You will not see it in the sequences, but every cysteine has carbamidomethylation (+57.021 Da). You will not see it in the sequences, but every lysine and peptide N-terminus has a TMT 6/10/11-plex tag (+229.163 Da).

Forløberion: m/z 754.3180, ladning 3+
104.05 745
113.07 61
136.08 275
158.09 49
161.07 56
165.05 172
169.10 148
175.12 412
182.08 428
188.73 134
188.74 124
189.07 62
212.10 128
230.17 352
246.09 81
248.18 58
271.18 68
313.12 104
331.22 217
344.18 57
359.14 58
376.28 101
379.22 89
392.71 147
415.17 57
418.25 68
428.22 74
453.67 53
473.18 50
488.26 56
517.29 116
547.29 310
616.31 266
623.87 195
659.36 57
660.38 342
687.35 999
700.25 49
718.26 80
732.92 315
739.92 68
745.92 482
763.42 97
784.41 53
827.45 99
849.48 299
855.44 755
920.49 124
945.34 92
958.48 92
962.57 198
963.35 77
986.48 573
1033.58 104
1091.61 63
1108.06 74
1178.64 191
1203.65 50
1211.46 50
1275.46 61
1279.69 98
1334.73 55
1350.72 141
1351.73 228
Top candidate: EEGAAPAMPGGM[Oxidation]GGMGGMGGMY
Conf.: 0.30
Competing matches: EEGAAPAMPGGMGGMGGM[Oxidation]GGMY [0.30]; EEGAAPAMPGGMGGM[Oxidation]GGMGGMY [0.25]; anything else [0.15]
The doubt is over which residue is modified.
Protein match: Chaperonin GroEL (groL, A0A6P1ZMB9)
Annotation for the leading candidate: 104.05 = Imm-M | 136.08 = Imm-Y | 161.07 = internal GM-CO | 169.10 = internal AP | 182.08 = y1 | 189.07 = internal GM | 212.10 = internal PGG | 230.17 = intact tag | 246.09 = internal GGM | 313.12 = y2 | 331.22 = a1 | 359.14 = internal PGGM[Oxidation] | 473.18 = internal PGGM[Oxidation]GG | 488.26 = b2 | 616.31 = b4 | 687.35 = b5 | 784.41 = b6 | 827.45 = a7 | 855.44 = b7 | 958.48 = a8 | 986.48 = b8 | 1211.46 = y14-CH4SO | 1275.46 = y14
Another precursor seems to contribute: TSELPYLSTIR, charge 2, m/z 754.93; its peaks: 175.12 = y1 | 418.25 = b2 | 547.29 = b3 | 660.38 = b4 | 849.48 = y7 | 920.49 = b6 | 962.57 = y8 | 1033.58 = b7 | 1091.61 = y9 | 1178.64 = y10

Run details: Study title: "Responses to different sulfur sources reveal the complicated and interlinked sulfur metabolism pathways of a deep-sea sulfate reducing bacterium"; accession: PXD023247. Origin (species): Oceanidesulfovibrio marinus. Sample details: run type: fraction series; strain: CS1; material: cells. Cleavage enzyme: trypsin. Instrument and fragmentation method: Q Exactive Plus, HCD.